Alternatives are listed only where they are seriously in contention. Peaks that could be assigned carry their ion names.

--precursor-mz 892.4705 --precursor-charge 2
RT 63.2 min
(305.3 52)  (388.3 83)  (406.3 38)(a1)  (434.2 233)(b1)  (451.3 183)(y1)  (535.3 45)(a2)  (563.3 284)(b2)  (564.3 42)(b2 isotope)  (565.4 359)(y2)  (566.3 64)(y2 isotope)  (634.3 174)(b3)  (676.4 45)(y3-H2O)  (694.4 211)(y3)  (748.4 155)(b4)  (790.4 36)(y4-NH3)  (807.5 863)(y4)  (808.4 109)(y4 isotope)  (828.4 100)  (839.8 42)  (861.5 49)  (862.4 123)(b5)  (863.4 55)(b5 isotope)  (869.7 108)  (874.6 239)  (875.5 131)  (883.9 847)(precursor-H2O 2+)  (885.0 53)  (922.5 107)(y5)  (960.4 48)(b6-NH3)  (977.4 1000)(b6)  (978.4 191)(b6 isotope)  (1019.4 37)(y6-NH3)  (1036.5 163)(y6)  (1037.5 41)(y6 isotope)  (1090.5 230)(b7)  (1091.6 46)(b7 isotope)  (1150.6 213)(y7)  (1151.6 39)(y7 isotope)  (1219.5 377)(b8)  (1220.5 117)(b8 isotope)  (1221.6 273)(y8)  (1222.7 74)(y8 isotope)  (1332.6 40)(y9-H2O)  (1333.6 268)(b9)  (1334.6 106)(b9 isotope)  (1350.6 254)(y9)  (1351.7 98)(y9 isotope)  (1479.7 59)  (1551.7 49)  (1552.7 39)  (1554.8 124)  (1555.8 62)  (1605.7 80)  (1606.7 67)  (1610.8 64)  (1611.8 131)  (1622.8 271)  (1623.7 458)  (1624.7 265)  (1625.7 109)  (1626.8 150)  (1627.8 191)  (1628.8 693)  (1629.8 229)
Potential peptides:
- [+304.2071]-EEANNDLENK[+304.2071] (confidence 99%)
Chemical formula: C62[13C]14H124N16[15N]4O28; Calculated mass: 1782.9245 Da; Precursor error: +1.1 ppm; Explained intensity: 66%; Bonds covered: 9 of 9; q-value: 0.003; Protein match: Keratin, type I cytoskeletal 9 (KRT9, P35527); Neutral mass: 1782.926 Da; Cleavage: one end was not made by the enzyme; Residues whose order the peaks leave open: none

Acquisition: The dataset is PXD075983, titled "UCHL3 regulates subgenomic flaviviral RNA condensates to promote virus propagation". The sample is from Homo sapiens. Recorded for this sample: strain: HEK293; material: streptavidin pulldown of cell lysate; extract: biotinylated proteins (BASU proximity labelling, streptavidin enrichment); mixed conditions: ZIKV sfRNA-BoxB or control RNA motif, Zika virus or mock infection. Enzyme used for proteolysis: trypsin. The measurements used Q Exactive HF as the mass spectrometer and CID for fragmentation. Expect fragment mass errors of up to 0.5 m/z.